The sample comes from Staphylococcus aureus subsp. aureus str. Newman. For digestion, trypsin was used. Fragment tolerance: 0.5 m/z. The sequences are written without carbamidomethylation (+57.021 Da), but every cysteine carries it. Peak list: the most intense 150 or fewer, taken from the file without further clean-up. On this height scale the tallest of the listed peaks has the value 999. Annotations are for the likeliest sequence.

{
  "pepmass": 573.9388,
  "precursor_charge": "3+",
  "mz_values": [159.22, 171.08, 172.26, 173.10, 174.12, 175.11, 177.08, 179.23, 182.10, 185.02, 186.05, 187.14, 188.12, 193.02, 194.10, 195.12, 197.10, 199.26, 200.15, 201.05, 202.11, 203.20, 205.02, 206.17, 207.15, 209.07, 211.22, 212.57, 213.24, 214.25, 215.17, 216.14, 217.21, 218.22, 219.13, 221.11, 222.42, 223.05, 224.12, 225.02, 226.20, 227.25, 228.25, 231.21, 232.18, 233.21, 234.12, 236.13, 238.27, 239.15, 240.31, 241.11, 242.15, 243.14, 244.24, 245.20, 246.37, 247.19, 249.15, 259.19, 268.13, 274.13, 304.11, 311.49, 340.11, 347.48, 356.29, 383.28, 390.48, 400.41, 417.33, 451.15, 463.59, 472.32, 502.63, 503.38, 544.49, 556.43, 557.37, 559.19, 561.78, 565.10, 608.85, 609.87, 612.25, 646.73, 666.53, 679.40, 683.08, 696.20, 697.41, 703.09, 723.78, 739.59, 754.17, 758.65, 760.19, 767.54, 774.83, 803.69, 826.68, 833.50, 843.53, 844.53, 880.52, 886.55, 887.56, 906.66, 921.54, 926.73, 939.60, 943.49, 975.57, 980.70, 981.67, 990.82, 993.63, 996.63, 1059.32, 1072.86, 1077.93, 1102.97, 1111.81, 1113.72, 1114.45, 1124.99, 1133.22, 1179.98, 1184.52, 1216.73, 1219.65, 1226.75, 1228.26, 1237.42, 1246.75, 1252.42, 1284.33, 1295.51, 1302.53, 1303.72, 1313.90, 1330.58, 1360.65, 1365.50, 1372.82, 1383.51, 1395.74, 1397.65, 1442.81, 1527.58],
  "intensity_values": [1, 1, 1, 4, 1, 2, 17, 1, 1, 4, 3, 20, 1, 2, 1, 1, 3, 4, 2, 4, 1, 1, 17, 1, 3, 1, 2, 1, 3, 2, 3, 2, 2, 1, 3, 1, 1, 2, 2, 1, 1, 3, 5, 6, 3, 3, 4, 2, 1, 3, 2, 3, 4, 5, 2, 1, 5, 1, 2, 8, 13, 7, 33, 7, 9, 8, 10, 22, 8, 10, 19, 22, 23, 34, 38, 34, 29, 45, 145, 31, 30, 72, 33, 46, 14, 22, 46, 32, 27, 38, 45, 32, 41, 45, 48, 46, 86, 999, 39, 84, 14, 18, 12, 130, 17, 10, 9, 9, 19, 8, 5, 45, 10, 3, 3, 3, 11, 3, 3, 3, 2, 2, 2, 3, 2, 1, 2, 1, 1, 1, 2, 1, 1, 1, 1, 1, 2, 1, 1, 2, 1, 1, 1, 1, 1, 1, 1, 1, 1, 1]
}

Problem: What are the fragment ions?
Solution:
304.11: y5++
559.19: y9++
609.87: y10++
666.53: y11++
723.78: y12++
767.54: y13++
187.14: b2
557.37: b10++

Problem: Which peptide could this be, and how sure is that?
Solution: SVSDLTHFPEIM(+15.99)DGR
Estimated confidence: near certain

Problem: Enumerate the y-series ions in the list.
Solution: y5, y9, y10, y11, y12 and y13.

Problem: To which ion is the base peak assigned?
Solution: The peak at m/z 767.54 belongs to y13++, i.e. the last 13 residues (SDLTHFPEIMDGR), charge 2+.

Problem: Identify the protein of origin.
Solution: Bifunctional purine biosynthesis protein PurH (purH, A6QFT1), residues 47 to 61.

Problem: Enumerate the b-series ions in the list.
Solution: b2 and b10.